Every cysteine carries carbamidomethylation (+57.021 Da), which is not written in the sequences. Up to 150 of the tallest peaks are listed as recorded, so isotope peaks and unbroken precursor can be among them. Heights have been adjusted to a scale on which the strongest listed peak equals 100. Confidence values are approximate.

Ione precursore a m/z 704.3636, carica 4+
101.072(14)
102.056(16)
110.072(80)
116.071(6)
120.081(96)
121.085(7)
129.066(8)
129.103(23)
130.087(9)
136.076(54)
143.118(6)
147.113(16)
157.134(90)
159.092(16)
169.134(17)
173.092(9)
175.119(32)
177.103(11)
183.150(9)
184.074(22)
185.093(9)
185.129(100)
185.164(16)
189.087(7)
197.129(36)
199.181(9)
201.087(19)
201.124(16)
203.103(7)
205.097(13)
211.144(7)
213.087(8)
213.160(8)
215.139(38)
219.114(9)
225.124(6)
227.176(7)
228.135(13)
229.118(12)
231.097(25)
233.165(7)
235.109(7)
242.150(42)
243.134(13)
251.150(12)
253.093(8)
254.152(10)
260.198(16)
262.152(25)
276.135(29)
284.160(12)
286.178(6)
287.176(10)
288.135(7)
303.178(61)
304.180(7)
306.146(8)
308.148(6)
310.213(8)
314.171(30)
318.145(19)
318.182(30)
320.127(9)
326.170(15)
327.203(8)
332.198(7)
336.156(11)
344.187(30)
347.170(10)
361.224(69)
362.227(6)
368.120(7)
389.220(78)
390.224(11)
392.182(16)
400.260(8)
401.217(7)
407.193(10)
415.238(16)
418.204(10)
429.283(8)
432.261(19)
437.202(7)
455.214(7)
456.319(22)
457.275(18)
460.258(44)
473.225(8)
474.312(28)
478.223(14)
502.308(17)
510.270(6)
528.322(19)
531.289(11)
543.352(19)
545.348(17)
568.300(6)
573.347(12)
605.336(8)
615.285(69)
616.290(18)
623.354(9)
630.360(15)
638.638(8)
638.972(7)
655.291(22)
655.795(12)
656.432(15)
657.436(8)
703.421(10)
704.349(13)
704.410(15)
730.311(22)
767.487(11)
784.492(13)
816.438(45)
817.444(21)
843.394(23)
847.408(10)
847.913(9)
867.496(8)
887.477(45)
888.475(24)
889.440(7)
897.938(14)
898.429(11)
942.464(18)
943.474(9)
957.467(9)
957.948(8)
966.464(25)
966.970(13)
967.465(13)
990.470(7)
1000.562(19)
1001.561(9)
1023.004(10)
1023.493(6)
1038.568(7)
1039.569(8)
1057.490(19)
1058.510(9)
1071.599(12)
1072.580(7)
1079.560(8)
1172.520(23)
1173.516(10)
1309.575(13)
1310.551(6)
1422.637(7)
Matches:
#1 LAEITELIHTASLLHDDVIDHSESR, confident
PTMs: none | Theoretical neutral mass: 2813.4196 Da | Matched intensity: 30% | Bond coverage: 16 of 24 | From protein: Probable hexaprenyl pyrophosphate synthase, mitochondrial (NCU02305, Q7S565) | Residues: 192-216 | Protein's organism: Neurospora crassa | Precursor neutral mass: 2813.425 Da | Residues whose order the peaks leave open: L1-A2, I4-L7, A11-L14, S22-E23
Ions assigned: 175.119 -> y1+ | 262.152 -> y2+ | 478.223 -> y4+ | 615.285 -> y5+ | 308.148 -> y5++ | 730.311 -> y6+ | 843.394 -> y7+ | 942.464 -> y8+ | 1057.490 -> y9+ | 1172.520 -> y10+ | 1309.575 -> y11+ | 655.291 -> y11++ | 437.202 -> y11+++ | 847.408 -> y15++ | 897.938 -> y16++ | 966.464 -> y17++ | 1023.004 -> y18++ | 185.129 -> b2+ | 314.171 -> b3+ | 957.467 -> y17-H2O++ | 957.948 -> y17-NH3++ | 157.134 -> a2+ | 286.178 -> a3+ | 368.120 -> int HDD | 473.225 -> int EITE | 102.056 -> immonium E | 110.072 -> immonium H | 616.290 -> y5+ iso1 | 655.795 -> y11++ iso1 | 847.913 -> y15++ iso1 | 943.474 -> y8+ iso1 | 966.970 -> y17++ iso1 | 967.465 -> y17++ iso2 | 1173.516 -> y10+ iso1

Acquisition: The biological source of the sample is Neurospora crassa. Experimental condition: strain: FGSC 2489; genotype: wild type; medium: Vogel's salts, pre-grown on 2% sucrose; treatment: D-galacturonic acid + L-rhamnose; dose: 1 mM each; time: 2 minute. Digested with trypsin. Measured on Q Exactive.